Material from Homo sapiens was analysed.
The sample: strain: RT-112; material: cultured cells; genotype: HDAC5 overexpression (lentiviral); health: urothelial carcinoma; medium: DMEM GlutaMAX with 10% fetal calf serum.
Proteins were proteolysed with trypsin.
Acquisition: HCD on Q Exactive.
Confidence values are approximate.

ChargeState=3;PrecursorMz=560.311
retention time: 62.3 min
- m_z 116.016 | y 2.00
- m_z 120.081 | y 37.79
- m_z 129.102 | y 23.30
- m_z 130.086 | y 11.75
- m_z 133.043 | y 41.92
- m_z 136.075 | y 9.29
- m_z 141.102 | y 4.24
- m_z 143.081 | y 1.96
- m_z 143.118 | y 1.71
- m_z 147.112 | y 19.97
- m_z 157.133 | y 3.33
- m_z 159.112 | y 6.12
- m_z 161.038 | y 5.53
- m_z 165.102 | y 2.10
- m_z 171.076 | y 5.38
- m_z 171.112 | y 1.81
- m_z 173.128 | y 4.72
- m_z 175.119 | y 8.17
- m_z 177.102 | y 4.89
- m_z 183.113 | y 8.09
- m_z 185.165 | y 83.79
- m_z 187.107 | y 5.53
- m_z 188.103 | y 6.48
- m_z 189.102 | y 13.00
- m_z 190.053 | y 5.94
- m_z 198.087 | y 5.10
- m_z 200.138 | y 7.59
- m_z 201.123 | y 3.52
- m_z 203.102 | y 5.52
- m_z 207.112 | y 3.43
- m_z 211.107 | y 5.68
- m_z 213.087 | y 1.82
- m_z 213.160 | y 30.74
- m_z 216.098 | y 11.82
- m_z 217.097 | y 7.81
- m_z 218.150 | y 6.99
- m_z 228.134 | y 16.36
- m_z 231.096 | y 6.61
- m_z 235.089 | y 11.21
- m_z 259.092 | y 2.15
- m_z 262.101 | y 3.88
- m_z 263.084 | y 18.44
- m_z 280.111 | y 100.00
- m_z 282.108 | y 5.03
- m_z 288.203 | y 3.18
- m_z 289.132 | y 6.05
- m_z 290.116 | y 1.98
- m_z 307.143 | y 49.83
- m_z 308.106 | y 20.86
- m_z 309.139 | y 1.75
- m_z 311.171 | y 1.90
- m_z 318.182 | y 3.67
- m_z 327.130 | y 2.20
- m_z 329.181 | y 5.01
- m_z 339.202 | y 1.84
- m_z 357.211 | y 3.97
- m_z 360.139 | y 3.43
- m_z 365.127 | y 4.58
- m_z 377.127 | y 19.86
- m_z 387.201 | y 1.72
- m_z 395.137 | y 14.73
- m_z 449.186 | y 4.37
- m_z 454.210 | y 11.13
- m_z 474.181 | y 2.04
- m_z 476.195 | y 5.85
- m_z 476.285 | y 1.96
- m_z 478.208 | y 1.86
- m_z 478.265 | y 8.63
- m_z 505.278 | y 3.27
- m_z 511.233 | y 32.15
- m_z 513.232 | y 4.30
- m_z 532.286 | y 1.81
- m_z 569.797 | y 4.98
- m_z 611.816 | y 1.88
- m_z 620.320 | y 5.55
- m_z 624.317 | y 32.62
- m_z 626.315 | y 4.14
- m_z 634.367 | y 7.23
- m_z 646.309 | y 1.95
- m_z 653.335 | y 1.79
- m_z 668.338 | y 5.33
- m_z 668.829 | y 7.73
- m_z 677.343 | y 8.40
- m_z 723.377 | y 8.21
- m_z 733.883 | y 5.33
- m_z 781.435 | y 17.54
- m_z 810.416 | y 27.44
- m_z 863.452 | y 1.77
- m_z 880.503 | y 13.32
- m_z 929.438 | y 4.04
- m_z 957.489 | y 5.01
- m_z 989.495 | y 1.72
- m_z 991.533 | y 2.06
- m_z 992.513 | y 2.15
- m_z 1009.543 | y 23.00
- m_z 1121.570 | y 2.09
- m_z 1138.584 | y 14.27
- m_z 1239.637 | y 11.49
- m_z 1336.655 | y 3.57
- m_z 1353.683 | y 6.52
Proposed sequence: LVINTEEVFRPYAK, near certain
PTMs: none
Formula: C78H123N19O22
Calculated monoisotopic mass: 1677.9090 Da
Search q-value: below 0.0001
Residues the ladder does not order: L1-V2, P11-Y12
Peaks accounted for: Imm-F 120.081, y1-H2O 129.102, y1-NH3 130.086, Imm-Y 136.075, y1 147.112, a2 185.165, y2-H2O 200.138, y2-NH3 201.123, b2 213.160, y2 218.150, int(INT-H2O) 311.171, int(INT) 329.181, int(TEE) 360.139, int(NTEE) 474.181, y4 478.265, y8^2 505.278, int(EVFR) 532.286, y9^2 569.797, y10^2 620.320, y5 634.367, y11-H2O^2 668.338, y11-NH3^2 668.829, y11^2 677.343, y12^2 733.883, y6 781.435, y7 880.503, y8-H2O 991.533, y8-NH3 992.513, y8 1009.543, y9-NH3 1121.570, y9 1138.584, y10 1239.637, y11-NH3 1336.655, y11 1353.683
Likely interfering peptide: C(cam)FSVLGFC(cam)K [z=2] - y2 307.143, b2 308.106, b3 395.137, y3 454.210, y4 511.233, y5 624.317, y7 810.416, y8 957.489